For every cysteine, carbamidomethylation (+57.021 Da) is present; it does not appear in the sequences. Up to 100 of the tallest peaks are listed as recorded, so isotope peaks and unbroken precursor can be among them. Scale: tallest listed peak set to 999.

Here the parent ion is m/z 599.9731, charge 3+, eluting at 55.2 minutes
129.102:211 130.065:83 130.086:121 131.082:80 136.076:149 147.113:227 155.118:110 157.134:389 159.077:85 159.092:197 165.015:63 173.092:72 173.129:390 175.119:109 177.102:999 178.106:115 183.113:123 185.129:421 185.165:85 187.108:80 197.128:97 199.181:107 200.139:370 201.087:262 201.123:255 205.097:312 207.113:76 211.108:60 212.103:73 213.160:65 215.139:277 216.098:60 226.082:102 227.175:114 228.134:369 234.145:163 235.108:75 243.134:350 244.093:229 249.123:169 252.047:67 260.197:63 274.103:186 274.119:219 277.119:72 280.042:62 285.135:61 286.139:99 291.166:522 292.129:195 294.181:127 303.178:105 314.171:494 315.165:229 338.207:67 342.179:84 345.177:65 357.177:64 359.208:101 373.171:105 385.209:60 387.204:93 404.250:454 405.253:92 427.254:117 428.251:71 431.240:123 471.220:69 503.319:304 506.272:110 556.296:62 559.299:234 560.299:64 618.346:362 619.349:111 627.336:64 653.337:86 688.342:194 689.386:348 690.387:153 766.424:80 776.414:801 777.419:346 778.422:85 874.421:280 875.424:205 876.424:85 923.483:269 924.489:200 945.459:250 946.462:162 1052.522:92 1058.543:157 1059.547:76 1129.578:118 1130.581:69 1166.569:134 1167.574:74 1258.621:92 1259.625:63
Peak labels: a2 at 177.102, y8 at 776.414, y3 at 291.166, y4 at 404.250, y6 at 618.346, y7 at 689.386, y8 isotope at 777.419, b2 at 205.097, y5 at 503.319, y9 at 923.483, internal SIN at 315.165, y1 at 147.113, b3-H2O at 274.119, y1-H2O at 129.102, y9 isotope at 924.489, b3 at 292.129, y13-H2O 2+ at 688.342, internal SAD at 274.103, y2 at 234.145, y7 isotope at 690.387, y11 at 1166.569, y1-NH3 at 130.086, a2 isotope at 178.106, y6 isotope at 619.349, internal SADV at 373.171, internal ADV at 286.139, b4-H2O at 387.204, y4 isotope at 405.253, y10 at 1052.522, y8 2nd isotope at 778.422, internal NIN at 342.179, y11 isotope at 1167.574, internal SINI at 428.251, internal NINE at 471.220, internal INE at 357.177, internal DVLG at 385.209
Possible peptides:
  GFSININEFSADVLGSK: 99%
Modified residues: none
Molecular formula: C80H124N20O27
Calculated monoisotopic mass: 1796.8945 Da
Source protein: Lipoprotein (VSAL_I2040, B6EHR3)
Protein positions: 319-335
Protein's organism: Aliivibrio salmonicida
Precursor neutral mass: 1796.897 Da
Order not shown by the fragments: G1-F2, I4-I6
Likely interfering peptide: IAEILEALAWEGAHFK, 3+, precursor 599.99. Ions: b2 at 185.129, y2 at 294.181, b3 at 314.171, b4 at 427.254, y3 at 431.240, y5 at 559.299, y7 at 874.421, y8 at 945.459, y9 at 1058.543, y10 at 1129.578, y11 at 1258.621

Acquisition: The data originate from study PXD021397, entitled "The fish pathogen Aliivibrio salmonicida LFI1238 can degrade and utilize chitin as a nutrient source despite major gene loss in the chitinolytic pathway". The sample originates from Aliivibrio salmonicida LFI1238. Experimental condition: strain: LFI1238; medium: minimal medium with 1% beta-chitin as sole carbon source; time: mid-exponential phase. Cleaved with trypsin. Fragmentation: HCD; instrument: Q Exactive.